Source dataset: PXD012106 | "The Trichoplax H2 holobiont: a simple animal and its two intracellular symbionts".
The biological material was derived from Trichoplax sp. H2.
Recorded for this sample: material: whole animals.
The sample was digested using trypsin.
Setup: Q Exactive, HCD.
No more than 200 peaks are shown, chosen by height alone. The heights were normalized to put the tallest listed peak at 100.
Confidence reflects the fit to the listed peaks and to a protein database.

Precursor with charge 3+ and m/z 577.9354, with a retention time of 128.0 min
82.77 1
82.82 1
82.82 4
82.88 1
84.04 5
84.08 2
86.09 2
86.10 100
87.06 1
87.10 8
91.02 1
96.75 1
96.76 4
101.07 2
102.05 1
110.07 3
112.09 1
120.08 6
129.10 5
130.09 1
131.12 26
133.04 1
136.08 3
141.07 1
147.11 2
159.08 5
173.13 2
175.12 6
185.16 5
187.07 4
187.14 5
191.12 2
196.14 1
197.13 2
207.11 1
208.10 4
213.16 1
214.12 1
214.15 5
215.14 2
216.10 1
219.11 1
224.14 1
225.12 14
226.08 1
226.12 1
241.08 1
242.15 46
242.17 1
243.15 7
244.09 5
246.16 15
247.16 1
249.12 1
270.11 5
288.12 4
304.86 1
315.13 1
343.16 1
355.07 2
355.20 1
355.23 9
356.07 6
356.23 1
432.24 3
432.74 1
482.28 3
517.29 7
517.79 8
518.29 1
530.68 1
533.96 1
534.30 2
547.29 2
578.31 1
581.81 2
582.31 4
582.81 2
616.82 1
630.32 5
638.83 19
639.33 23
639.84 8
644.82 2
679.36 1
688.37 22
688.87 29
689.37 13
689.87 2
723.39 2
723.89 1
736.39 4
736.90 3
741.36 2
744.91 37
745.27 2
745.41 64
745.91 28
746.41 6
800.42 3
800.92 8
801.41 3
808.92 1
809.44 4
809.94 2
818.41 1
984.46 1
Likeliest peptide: DATIAFEENGHSVDAR - good
PTMs: none; Molecular formula: C72H110N22O28; Mass error: -0.9 ppm; Intensity explained: 24%; Cleavages seen: 6 of 15; Measured neutral mass: 1730.784 Da; Order taken from the database: D1-A2, I4-N9, G10-H11, S12-D14
Peak annotations:
86.10 L/I immonium
246.16 y2
87.10 L/I immonium iso1
120.08 F immonium
175.12 y1
84.04 E-18 immonium
270.11 b3-18
159.08 a2
187.07 b2
288.12 b3
110.07 H immonium
741.36 y7
547.29 y5
87.06 N immonium
112.09 R-17 immonium
247.16 y2 iso1
102.05 E immonium